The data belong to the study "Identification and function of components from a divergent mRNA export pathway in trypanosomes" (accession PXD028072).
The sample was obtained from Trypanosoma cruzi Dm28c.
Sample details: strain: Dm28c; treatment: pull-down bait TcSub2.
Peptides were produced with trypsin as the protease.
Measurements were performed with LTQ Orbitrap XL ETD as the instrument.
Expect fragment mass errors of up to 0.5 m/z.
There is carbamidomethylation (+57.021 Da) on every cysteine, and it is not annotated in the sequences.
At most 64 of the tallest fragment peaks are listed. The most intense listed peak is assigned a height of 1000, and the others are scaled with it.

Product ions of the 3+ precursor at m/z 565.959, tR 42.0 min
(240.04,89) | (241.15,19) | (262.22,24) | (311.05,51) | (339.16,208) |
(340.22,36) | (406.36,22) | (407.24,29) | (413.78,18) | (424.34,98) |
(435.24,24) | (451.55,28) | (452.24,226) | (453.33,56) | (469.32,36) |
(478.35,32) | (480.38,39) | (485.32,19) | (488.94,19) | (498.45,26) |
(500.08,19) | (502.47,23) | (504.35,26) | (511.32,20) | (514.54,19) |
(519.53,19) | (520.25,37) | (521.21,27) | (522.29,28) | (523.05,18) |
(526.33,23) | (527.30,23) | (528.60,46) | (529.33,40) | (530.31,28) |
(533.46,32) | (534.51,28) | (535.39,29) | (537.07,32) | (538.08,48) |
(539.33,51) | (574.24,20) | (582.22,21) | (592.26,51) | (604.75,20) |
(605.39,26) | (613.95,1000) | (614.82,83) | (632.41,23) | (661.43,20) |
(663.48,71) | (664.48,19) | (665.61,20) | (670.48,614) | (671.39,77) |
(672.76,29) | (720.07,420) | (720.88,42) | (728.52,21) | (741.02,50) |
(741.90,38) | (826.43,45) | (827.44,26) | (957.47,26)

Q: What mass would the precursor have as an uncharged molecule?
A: 1694.855 Da, calculated as (m/z − 1.00728) × 3.

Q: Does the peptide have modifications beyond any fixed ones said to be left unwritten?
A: The answer is no.

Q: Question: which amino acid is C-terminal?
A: Residue: lysine (K).

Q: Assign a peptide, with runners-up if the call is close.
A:
  EQVILGTEYAGEMKK: 99%

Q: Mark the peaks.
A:
* 240.04 = b_2-H2O
* 339.16 = b_3-H2O
* 406.36 = y_3
* 452.24 = b_4-H2O
* 478.35 = y_8^2+
* 535.39 = y_4
* 592.26 = y_5
* 613.95 = y_11^2+
* 663.48 = y_6
* 664.48 = y_6 13C
* 670.48 = y_12^2+
* 720.07 = y_13^2+
* 826.43 = y_7
* 827.44 = y_7 13C